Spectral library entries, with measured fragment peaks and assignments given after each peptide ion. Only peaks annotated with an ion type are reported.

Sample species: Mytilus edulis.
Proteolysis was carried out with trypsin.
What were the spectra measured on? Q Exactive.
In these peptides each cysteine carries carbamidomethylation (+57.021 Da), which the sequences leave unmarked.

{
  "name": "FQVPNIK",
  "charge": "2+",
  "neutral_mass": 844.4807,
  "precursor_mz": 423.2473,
  "mz_values": [70.065, 72.081, 84.045, 84.081, 86.096, 101.071, 120.080, 129.102, 130.086, 147.112, 212.102, 259.106, 260.196, 276.133, 311.172, 325.185, 471.290, 570.358, 681.393],
  "intensity_values": [31, 23, 7, 9, 53, 6, 100, 12, 6, 11, 13, 7, 8, 17, 6, 5, 29, 15, 8],
  "label": ["imm(P)", "imm(V)", "imm(Q-NH3)", "imm(K-NH3)", "imm(L/I)", "imm(Q)", "imm(F)", "y1-H2O", "y1-NH3", "y1", "int. PN", "b2-NH3", "y2", "b2", "int. VPN", "int. QVP", "y4", "y5", "y6-NH3"]
}
ID confidence: probable

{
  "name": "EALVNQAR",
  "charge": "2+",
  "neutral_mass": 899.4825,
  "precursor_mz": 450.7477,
  "mz_values": [72.081, 84.045, 86.097, 101.071, 102.055, 158.092, 173.092, 175.118, 183.076, 185.128, 185.164, 201.086, 213.159, 243.108, 246.155, 296.159, 314.171, 357.185, 374.213, 471.231, 488.256, 570.297, 587.324, 700.406, 771.443],
  "intensity_values": [58, 10, 91, 5, 10, 4, 28, 16, 13, 4, 17, 31, 5, 6, 7, 6, 4, 4, 11, 14, 100, 7, 68, 28, 4],
  "label": ["imm(V)", "imm(E-H2O)", "imm(L/I)", "imm(Q)", "a1", "y1-NH3", "a2", "y1", "b2-H2O", "int. AL", "int. LV-CO", "b2", "int. LV", "int. NQ", "y2", "b3-H2O", "b3", "y3-NH3", "y3", "y4-NH3", "y4", "y5-NH3", "y5", "y6", "y7"]
}
ID confidence: secure

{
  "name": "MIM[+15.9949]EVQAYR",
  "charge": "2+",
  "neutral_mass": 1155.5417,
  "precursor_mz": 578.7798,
  "mz_values": [84.045, 86.096, 101.071, 102.055, 104.053, 136.075, 158.092, 175.118, 217.136, 245.130, 338.178, 409.217, 537.279, 636.343, 765.389, 848.422, 912.423, 961.506],
  "intensity_values": [29, 100, 15, 27, 28, 39, 5, 28, 77, 16, 7, 16, 23, 26, 36, 62, 26, 5],
  "label": ["imm(E-H2O)", "imm(L/I)", "imm(Q)", "imm(E)", "imm(M)", "imm(Y)", "y1-NH3", "y1", "a2", "b2", "y2", "y3", "y4", "y5", "y6", "y7-CH4SO", "y7", "y8-CH4SO"]
}
ID confidence: secure

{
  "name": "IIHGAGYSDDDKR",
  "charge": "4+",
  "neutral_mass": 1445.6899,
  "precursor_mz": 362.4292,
  "mz_values": [101.071, 110.071, 129.065, 136.075, 143.597, 175.118, 195.087, 203.066, 209.623, 223.154, 251.149, 266.123, 267.137, 303.213, 308.170, 323.146, 324.650, 368.166, 391.200, 407.513, 418.240, 478.206, 533.268, 542.233, 648.293, 717.313, 735.324, 955.409],
  "intensity_values": [10, 59, 7, 100, 11, 33, 12, 9, 22, 11, 31, 7, 13, 76, 8, 21, 7, 20, 11, 27, 20, 8, 28, 9, 31, 7, 50, 11],
  "label": ["int. GA-CO", "imm(H)", "int. GA", "imm(Y)", "y2-NH3^2", "y1", "int. HG", "int. SD", "y3^2", "int. IH-CO", "int. IH", "int. HGA", "y4^2", "y2", "int. IHG", "int. HGAG", "y5^2", "y6^2", "b8-H2O^2", "y11^3", "y3", "y8^2", "y4", "y10^2", "y5", "y6-H2O", "y6", "y8"]
}
ID confidence: secure

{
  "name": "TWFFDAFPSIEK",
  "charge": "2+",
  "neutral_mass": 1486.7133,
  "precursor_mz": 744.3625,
  "mz_values": [120.081, 129.102, 130.086, 147.112, 159.091, 173.128, 185.091, 201.122, 258.144, 260.139, 276.155, 280.164, 288.133, 298.175, 334.139, 410.168, 427.217, 481.205, 573.322, 720.394, 791.417, 906.453, 1053.520, 1200.593],
  "intensity_values": [86, 23, 16, 21, 29, 21, 7, 6, 11, 100, 6, 6, 91, 7, 7, 14, 20, 12, 100, 19, 16, 23, 31, 39],
  "label": ["imm(F)", "y1-H2O", "y1-NH3", "y1", "imm(W)", "int. SI-CO", "int. PS", "int. SI", "y2-H2O", "a2", "y2", "int. PSI-H2O", "b2", "int. PSI", "int. FDA", "int. FFD", "int. PSIE", "int. FFDA", "y5", "y6", "y7", "y8", "y9", "y10"]
}
ID confidence: secure